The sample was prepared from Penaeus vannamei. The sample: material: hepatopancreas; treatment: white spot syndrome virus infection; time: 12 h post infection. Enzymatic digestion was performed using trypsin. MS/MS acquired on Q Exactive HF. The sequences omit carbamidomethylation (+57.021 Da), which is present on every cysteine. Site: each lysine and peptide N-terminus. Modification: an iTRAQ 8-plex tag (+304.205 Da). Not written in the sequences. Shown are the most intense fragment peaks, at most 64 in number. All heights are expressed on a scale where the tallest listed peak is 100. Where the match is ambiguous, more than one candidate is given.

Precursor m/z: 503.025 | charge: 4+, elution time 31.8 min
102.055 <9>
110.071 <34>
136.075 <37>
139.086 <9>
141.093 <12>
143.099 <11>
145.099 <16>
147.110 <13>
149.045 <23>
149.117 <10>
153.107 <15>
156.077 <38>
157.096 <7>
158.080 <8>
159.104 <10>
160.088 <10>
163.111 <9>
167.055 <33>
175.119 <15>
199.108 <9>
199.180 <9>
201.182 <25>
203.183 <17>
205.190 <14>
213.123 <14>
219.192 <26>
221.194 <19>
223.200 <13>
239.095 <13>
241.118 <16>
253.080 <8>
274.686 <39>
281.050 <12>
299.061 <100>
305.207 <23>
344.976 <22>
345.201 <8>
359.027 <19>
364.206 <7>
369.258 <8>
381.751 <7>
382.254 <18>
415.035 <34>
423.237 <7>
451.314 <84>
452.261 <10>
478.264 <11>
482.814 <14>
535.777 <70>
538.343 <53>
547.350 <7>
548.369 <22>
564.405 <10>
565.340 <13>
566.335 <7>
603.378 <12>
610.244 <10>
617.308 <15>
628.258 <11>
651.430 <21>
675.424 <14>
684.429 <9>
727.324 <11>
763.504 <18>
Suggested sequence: RHEIDDYLDPK (confidence 0.98)
Modified residues: only the fixed ones
Matched intensity: 27%
Bonds covered: 6 of 10
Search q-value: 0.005
Protein's organism: Penaeus vannamei
Order not shown by the fragments: R1-E3, I4-D5, L8-D9
What each peak is: [(451.314, "y1+"), (535.777, "b6++"), (274.686, "y2++"), (136.075, "imm. Y"), (110.071, "imm. H"), (548.369, "y2+"), (617.308, "b7++"), (478.264, "b5++"), (102.055, "imm. E"), (364.206, "b3++")]